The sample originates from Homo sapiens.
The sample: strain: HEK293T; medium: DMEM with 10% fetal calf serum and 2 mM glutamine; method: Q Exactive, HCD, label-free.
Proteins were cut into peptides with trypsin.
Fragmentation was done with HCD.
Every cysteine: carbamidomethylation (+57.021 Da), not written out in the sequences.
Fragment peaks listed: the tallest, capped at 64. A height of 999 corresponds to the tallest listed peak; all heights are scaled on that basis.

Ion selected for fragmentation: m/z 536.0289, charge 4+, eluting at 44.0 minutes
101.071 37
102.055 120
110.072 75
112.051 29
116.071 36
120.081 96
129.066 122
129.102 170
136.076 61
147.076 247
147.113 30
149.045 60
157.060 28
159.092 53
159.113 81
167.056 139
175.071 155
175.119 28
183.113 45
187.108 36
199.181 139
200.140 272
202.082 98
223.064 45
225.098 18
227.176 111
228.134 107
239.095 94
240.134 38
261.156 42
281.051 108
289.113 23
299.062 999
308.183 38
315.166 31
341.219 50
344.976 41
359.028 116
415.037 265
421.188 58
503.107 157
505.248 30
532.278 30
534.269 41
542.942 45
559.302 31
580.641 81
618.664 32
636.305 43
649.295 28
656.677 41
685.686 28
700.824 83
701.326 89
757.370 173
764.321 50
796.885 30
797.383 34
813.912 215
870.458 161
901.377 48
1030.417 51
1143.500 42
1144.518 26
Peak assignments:
imm E	102.055
imm H	110.072
y1-H2O	129.102
a2	147.076
y1	147.113
b2-H2O	157.060
b2	175.071
y2	261.156
b3	289.113
SNI internal	315.166
NIL internal	341.219
y3	421.188
y12^3	505.248
y4	534.269
y13^3	542.942
y14^3	580.641
y10^2	636.305
y5	649.295
y11^2	700.824
y11^2 isotope	701.326
y12^2	757.370
y6	764.321
y13^2	813.912
y14^2	870.458
y7	901.377
y8	1030.417
y9	1143.500
Best match: SSNILLLEKIEHDDICNK, probability 99%
Modified residues: only the fixed ones
Formula: C91H153N25O32S
Calculated monoisotopic mass: 2140.0834 Da
Error: +1.4 ppm
Source protein: Mitogen-activated protein kinase kinase kinase 21 (MAP3K21, Q5TCX8)
Species: Homo sapiens
Measured neutral mass: 2140.086 Da
Residues the ladder does not order: none